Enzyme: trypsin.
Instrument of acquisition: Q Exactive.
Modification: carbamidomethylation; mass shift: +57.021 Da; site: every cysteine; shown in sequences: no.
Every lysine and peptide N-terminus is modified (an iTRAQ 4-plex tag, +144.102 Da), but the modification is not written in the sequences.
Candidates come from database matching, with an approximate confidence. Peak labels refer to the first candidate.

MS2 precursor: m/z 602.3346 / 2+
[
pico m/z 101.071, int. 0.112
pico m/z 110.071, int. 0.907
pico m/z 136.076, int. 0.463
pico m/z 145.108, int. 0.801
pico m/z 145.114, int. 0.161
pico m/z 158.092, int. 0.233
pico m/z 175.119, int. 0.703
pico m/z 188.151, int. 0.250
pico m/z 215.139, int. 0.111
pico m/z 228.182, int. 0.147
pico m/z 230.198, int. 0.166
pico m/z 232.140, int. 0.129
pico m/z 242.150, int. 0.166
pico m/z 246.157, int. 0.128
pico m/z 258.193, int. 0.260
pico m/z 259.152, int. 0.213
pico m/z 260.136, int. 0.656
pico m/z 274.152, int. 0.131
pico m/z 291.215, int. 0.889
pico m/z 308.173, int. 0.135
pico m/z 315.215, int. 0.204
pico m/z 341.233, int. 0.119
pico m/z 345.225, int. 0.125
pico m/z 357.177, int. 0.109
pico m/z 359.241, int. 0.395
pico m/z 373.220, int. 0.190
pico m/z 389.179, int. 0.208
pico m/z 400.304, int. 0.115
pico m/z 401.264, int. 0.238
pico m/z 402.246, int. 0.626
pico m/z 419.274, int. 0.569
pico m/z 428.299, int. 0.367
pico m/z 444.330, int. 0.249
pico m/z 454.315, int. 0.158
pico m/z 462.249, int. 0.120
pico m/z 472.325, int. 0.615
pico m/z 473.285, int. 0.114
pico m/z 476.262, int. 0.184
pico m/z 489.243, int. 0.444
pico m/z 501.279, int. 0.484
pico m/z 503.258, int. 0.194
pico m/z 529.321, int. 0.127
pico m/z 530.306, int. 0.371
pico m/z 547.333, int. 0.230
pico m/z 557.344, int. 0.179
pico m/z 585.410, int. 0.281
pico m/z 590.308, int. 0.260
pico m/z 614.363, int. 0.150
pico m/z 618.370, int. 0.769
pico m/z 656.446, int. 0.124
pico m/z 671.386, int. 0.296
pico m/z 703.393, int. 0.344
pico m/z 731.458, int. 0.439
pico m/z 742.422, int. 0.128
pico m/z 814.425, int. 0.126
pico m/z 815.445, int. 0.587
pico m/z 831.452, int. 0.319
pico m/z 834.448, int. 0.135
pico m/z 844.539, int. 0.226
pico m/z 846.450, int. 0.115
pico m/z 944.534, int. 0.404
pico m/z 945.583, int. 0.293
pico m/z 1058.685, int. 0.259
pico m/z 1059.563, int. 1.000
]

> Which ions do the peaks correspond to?
- imm. Q, 101.07
- tag ion, 145.11
- y(1)-NH3, 158.09
- y(1), 175.12
- y(2), 232.14
- b(1), 260.14
- a(2), 345.23
- b(2), 373.22
- y(4), 462.25
- a(3), 473.29
- b(3), 501.28
- y(5), 590.31
- b(4), 614.36
- y(6), 703.39
- b(5), 742.42
- y(7)-NH3, 814.43
- y(7), 831.45
- y(8), 944.53

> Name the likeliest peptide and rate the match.
DIQIQVMGR
Reliability: 0.99